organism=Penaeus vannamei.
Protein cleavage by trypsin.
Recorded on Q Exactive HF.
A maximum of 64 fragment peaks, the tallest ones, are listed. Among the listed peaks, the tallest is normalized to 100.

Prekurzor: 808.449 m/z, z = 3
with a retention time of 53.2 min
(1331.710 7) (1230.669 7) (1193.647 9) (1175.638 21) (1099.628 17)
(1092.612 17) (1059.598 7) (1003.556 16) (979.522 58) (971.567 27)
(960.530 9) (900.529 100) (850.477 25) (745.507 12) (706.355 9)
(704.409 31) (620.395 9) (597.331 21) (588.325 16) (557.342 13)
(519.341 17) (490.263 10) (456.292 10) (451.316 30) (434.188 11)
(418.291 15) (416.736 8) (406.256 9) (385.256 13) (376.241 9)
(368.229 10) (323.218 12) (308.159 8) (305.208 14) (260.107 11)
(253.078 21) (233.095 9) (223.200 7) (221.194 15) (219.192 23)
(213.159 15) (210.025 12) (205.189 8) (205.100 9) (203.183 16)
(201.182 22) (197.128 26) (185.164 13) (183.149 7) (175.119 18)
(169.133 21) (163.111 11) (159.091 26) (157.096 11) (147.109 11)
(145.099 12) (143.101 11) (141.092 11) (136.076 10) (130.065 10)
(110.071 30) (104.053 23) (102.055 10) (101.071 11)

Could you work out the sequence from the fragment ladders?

Neutral precursor mass: 2422.325 Da, from m/z 808.449 at charge 3+.

y series read C-terminus first; origin at water plus a proton (19.018):
y1 175.119: +156.101 = R
y3 385.256: +210.137 = possibly L/I + P
y4 456.292: +71.036 = A
y5 557.342: +101.050 = T
y6 704.409: +147.067 = F
y8 900.529: +196.120 = possibly P + V
y9 971.567: +71.038 = A
y10 1099.628: +128.061 = Q
y11 1230.669: +131.041 = M
y12 1331.710: +101.041 = T
Between the last y ion and the whole peptide (MH+): 1091.62 = a stretch that the mass alone does not identify

Reading from the N-terminal end, the b series starts at a proton (1.007):
b1 406.256: +405.249 = T with the terminal +304.21
b2 519.341: +113.085 = L/I
b3 620.395: +101.054 = T
b5 850.477: +230.082 = possibly E + T
b6 979.522: +129.045 = E
b7 1092.612: +113.090 = L/I
b8 1193.647: +101.035 = T

So far the sequence reads [iTRAQ8plex]-TLT[230.082]ELTMQA[196.120]FTA[210.137]R, with masses in place of the unread parts. L stands for leucine or isoleucine, which have the same mass.

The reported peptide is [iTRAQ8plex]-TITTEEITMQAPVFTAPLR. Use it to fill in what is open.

- TE: calculated 230.090, observed 230.082
- PV: calculated 196.121, observed 196.120
- PL: calculated 210.137, observed 210.137
Calculated mass 2422.308 Da; observed 2422.325 Da.

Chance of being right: 99%
Annotated peaks: 900.529 = y8, 979.522 = b6, 704.409 = y6, 971.567 = y9, 197.128 = int. PV, 850.477 = b5, 104.053 = immonium M, 1175.638 = b8-H2O, 169.133 = int. PV-CO, 175.119 = y1, 1092.612 = b7, 1099.628 = y10, 519.341 = b2, 557.342 = y5, 385.256 = y3, 260.107 = int. MQ, 101.071 = immonium Q, 368.229 = y3-NH3, 102.055 = immonium E, 456.292 = y4, 205.100 = int. TM-CO, 233.095 = int. TM, 406.256 = b1, 1193.647 = b8, 620.395 = b3, 1331.710 = y12, 1230.669 = y11